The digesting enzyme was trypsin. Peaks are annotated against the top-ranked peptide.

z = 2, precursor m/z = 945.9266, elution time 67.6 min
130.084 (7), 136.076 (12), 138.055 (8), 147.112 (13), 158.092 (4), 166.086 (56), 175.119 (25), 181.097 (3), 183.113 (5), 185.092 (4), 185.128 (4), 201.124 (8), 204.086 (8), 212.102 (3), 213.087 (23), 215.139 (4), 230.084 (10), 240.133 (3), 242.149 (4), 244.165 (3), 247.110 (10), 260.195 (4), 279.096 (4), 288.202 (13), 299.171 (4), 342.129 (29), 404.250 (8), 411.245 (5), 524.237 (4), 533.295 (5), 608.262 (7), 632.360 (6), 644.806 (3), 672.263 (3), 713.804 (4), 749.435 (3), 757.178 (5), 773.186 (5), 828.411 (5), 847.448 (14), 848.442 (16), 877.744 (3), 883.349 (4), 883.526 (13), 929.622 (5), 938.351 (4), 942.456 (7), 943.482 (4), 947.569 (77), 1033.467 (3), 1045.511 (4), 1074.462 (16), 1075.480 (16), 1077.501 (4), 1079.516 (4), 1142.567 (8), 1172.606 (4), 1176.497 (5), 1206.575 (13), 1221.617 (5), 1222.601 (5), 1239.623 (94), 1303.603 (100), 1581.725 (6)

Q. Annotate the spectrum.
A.
  1303.603 y_12
  1239.623 y_12-CH4SO
  342.129 int. PDE
  848.442 y_8
  147.112 y_1
  1206.575 y_11
  247.110 b_2
  404.250 y_4
  1142.567 y_11-CH4SO
  130.084 y_1-NH3
  632.360 y_6
  183.113 b_2-CH4SO
  533.295 y_5
  1045.511 y_10-CH4SO
  260.195 y_2
  524.237 b_5-CH4SO
  672.263 int. PPNM[Oxidation]TD

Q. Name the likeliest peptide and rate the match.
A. VM[Oxidation]PDEPPNM[Oxidation]TDVEGSIK
How sure: 0.99

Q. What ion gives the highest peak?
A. m/z 1303.603 corresponds to y_12, i.e. the last 12 residues (PPNMTDVEGSIK), charge 1+.